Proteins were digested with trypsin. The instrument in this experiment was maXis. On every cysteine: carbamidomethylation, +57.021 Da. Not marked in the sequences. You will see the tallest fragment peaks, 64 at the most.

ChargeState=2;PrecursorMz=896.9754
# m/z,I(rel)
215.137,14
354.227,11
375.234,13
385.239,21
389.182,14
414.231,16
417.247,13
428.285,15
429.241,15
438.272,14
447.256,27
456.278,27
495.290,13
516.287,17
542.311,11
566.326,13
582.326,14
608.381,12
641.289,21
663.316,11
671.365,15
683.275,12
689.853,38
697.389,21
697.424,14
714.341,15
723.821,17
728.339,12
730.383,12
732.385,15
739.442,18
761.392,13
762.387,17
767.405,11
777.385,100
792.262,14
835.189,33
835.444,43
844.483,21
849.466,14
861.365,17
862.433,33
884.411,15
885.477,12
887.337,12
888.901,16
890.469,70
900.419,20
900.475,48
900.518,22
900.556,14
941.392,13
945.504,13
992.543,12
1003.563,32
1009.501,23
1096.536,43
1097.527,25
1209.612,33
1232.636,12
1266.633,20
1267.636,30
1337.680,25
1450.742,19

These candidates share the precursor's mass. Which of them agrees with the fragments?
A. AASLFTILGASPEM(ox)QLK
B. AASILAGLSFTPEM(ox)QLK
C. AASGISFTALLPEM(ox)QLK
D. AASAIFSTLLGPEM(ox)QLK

AASILAGLSFTPEM(ox)QLK, candidate B. How many b and y ions does each candidate match? 2 for A, 10 for B, 1 for C and 3 for D.

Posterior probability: 99%
Peak labels:
761.392: y6
862.433: y7
1009.501: y8
1096.536: y9
1209.612: y10
1266.633: y11
1337.680: y12
1450.742: y13
456.278: b5
697.424: b8
697.389: y6-CH4SO
945.504: y8-CH4SO
438.272: b5-H2O
566.326: b7-H2O
428.285: a5
389.182: internal M(ox)QL
1267.636: y11 isotope